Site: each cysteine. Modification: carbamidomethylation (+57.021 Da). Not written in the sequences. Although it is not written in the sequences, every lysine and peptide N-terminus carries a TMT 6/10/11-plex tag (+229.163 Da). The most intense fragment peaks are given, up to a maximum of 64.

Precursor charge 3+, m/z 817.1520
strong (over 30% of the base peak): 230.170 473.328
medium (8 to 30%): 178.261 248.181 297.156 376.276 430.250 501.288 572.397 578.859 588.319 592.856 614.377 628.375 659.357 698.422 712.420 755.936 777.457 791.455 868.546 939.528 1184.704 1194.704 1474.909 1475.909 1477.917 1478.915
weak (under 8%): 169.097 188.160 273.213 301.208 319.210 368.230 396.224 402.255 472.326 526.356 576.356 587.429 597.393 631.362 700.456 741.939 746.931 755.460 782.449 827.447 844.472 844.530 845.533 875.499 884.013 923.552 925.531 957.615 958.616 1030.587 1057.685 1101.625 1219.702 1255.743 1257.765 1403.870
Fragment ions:
376.276 → y(1)+ +K
473.328 → y(2)+ +P
572.397 → y(3)+ +V
700.456 → y(4)+ +Q
868.546 → y(6)+ +PA
1194.704 → y(10)+
301.208 → b(1)+ +A
430.250 → b(2)+ +E
501.288 → b(3)+ +A
588.319 → b(4)+ +S
659.357 → b(5)+ +A
827.447 → b(7)+ +PA
1184.704 → b(8)+ +K
592.856 → b(8)++
1255.743 → b(9)+ +A
628.375 → b(9)++
712.420 → b(11)++ +PA
755.936 → b(12)++ +S
791.455 → b(13)++ +A
875.499 → b(15)++ +PA
939.528 → b(16)++ +Q
746.931 → b(12)-H2O++
782.449 → b(13)-H2O++
273.213 → a(1)+
402.255 → a(2)+
631.362 → a(5)+
169.097 → int. AP
297.156 → int. PAQ
396.224 → int. PAQV
526.356 → int. PAK
597.393 → int. APAK
230.170 → whole tag
Top candidate: AEASAPAKAPASAPAQVPK
Certainty: confident
Error: +1.3 ppm; Bond coverage: 15 of 18; Order taken from the database: P6-A7, P10-A11, P14-A15

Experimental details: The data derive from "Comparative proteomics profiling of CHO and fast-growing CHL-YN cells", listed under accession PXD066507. Organism: Cricetulus griseus. Digestion protease: trypsin. Which instrument and fragmentation? Orbitrap Fusion Lumos and HCD.